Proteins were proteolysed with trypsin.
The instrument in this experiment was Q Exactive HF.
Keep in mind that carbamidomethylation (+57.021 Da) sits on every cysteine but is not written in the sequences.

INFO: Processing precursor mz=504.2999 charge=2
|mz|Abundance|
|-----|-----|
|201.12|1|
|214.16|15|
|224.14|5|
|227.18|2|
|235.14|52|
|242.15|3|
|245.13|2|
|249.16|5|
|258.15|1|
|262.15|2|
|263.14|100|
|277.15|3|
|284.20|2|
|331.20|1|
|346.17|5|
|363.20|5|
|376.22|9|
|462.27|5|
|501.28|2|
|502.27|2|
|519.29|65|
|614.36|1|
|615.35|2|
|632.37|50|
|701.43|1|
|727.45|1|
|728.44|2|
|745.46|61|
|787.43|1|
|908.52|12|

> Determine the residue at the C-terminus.
Arginine, R.

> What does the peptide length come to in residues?
The peptide has 9 residues.

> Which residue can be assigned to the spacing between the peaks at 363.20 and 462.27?
With a residue mass of 99.07, valine (V) matches the gap of 99.07.

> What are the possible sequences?
#1 VYLIGVTSR 0.99

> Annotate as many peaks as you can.
201.12 -> int(VT), 227.18 -> int(LI), 235.14 -> a(2), 245.13 -> b(2)-H2O, 249.16 -> int(YL-CO), 258.15 -> int(GVT), 262.15 -> y(2), 263.14 -> b(2), 277.15 -> int(YL), 284.20 -> int(LIG), 346.17 -> y(3)-NH3, 363.20 -> y(3), 376.22 -> b(3), 462.27 -> y(4), 501.28 -> y(5)-H2O, 502.27 -> y(5)-NH3, 519.29 -> y(5), 614.36 -> y(6)-H2O, 615.35 -> y(6)-NH3, 632.37 -> y(6), 727.45 -> y(7)-H2O, 728.44 -> b(7)-H2O, 745.46 -> y(7), 908.52 -> y(8)

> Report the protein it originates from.
Apolipophorin (Q68YP1), residues 1278 to 1286; the same sequence is also encoded elsewhere (other genes: 1).

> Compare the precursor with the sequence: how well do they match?
That is an error of +4.1 ppm, since the calculated m/z is 504.2978.

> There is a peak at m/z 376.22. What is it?
That's b(3) at m/z 376.22, in other words the first 3 residues (VYL), charge 1+.

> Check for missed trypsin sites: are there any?
Missed cleavages: none.